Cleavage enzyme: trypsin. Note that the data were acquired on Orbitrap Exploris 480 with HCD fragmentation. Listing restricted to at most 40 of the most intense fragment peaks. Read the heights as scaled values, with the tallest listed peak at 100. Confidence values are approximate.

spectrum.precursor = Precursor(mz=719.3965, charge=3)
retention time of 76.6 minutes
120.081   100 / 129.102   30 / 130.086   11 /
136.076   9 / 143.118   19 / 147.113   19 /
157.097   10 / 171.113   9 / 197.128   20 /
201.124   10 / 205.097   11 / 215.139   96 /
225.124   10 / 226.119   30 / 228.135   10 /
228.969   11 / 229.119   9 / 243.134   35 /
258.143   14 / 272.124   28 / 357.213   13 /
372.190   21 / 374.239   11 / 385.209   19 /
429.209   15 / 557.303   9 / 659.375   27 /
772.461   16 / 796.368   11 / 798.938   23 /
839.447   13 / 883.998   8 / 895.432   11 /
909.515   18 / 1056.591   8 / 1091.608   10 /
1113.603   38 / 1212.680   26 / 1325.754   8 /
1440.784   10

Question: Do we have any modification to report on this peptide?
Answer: No reportable modification.

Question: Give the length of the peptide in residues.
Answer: 20 residues long.

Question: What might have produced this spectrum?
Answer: ELFGIGVDIVGFHIGLDVQK 99%

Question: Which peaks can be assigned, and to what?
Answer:
| m/z | ion |
|---|---|
| 120.08 | imm F |
| 215.14 | a(2) |
| 1113.60 | y(10) |
| 243.13 | b(2) |
| 129.10 | y(1)-H2O |
| 272.12 | int(GVD) |
| 659.38 | y(6) |
| 1212.68 | y(11) |
| 798.94 | y(15)²⁺ |
| 372.19 | b(3)-H2O |
| 147.11 | y(1) |
| 385.21 | int(IGVD) |
| 143.12 | int(GI-CO) |
| 909.52 | y(8) |
| 772.46 | y(7) |
| 429.21 | b(4)-H2O |
| 258.14 | y(2)-NH3 |
| 357.21 | y(3)-NH3 |
| 205.10 | int(FG) |
| 130.09 | y(1)-NH3 |
| 374.24 | y(3) |
| 201.12 | int(DI-CO) |
| 1440.78 | y(13) |
| 157.10 | int(GV) |
| 228.14 | int(VQ) |
| 225.12 | b(2)-H2O |
| 557.30 | y(10)²⁺ |
| 229.12 | int(DI) |
| 171.11 | int(GI) |
| 1056.59 | y(9) |
| 1325.75 | y(12) |
| 884.00 | y(17)²⁺ |

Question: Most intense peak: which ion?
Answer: At m/z 120.081: imm F, corresponding to the immonium ion of phenylalanine.

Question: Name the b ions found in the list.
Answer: b2.

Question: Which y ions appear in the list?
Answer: y1, y3, y6, y7, y8, y9, y10, y11, y12, y13, y15 and y17.